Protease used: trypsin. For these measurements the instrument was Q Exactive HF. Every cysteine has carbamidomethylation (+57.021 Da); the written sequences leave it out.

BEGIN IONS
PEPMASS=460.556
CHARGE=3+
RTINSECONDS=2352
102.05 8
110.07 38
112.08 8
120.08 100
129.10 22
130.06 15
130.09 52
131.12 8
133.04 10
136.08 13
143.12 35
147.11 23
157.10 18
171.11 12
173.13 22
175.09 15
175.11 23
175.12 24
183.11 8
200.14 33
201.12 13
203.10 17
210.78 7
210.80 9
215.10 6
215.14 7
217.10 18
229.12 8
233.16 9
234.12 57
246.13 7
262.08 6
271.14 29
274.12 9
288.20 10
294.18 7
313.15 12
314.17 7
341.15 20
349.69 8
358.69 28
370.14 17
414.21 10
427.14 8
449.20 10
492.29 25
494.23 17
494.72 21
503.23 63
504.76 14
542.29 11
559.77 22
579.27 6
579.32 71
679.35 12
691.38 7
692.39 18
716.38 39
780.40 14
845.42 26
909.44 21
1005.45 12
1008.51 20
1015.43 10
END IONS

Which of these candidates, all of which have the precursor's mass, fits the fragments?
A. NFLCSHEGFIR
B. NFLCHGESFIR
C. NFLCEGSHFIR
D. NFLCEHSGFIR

Candidate D. Matching the b and y ions to the spectrum gives 7 for A, 6 for B, 8 for C and 10 for D.

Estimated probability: 99%
Assignments:
175.12  y1
288.20  y2
492.29  y4
579.32  y5
716.38  y6
358.69  y6++
845.42  y7
1005.45  y8
503.23  y8++
559.77  y9++
349.69  y6-H2O++
414.21  y7-H2O++
494.23  y8-H2O++
234.12  a2
246.13  LC-CO internal
274.12  LC internal
427.14  CEH internal
102.05  imm. E
110.07  imm. H
120.08  imm. F
133.04  imm. C(cam)